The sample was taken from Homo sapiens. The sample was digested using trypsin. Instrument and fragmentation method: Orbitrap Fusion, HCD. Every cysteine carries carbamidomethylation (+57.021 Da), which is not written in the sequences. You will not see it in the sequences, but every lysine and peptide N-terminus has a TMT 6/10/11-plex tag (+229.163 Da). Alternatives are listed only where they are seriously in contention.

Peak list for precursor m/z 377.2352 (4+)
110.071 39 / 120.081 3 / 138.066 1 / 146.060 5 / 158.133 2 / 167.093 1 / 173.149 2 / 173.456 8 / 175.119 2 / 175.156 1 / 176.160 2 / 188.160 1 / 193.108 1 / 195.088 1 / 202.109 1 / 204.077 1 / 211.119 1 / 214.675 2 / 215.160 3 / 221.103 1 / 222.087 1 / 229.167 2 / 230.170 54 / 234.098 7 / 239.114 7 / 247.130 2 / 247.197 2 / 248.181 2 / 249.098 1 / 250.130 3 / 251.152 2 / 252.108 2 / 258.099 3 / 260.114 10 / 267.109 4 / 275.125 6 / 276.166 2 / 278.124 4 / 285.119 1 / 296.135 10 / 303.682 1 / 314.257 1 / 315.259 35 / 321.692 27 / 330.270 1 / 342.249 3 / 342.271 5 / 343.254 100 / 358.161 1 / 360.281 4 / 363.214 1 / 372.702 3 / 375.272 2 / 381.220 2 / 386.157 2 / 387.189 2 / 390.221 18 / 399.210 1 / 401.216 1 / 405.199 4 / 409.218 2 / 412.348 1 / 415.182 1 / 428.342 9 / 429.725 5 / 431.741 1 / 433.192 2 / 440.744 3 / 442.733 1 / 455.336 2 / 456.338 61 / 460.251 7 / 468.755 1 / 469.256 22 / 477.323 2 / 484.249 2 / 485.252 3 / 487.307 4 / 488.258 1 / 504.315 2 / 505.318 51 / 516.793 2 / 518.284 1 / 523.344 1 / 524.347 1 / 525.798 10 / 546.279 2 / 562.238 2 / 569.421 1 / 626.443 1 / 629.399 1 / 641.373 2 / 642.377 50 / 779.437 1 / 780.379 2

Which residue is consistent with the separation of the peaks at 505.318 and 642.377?
The spacing of 137.059 matches histidine (H), whose residue mass is 137.059.

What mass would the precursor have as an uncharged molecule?
A neutral mass of 1504.912 Da follows from (m/z − 1.00728) × 4.

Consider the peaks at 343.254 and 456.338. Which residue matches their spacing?
A difference of 113.084 is observed; it matches leucine or isoleucine (L/I), residue mass 113.084.

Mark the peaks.
505.318: y(2)
642.377: y(3)
321.692: y(3)++
779.437: y(4)
390.221: y(4)++
440.744: y(5)++
469.256: y(6)++
525.798: y(7)++
343.254: b(1)
456.338: b(2)
569.421: b(3)
626.443: b(4)
487.307: y(2)-H2O
381.220: y(4)-H2O++
431.741: y(5)-H2O++
460.251: y(6)-H2O++
516.793: y(7)-H2O++
315.259: a(1)
428.342: a(2)
211.119: internal-TH-CO
221.103: internal-TH-H2O
239.114: internal-TH
247.130: internal-HH-CO
249.098: internal-HE-H2O
267.109: internal-HE
275.125: internal-HH
278.124: internal-GTH-H2O
296.135: internal-GTH
409.218: internal-LGTH
433.192: internal-GTHH
110.071: imm(H)
230.170: tag ion

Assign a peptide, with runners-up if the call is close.
  IILGTHHEK - 99%

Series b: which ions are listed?
b1, b2, b3 and b4.

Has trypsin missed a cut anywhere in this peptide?
It has none.

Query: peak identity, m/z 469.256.
Assignment for m/z 469.256: y(6)++, i.e. the last 6 residues (GTHHEK), charge 2+.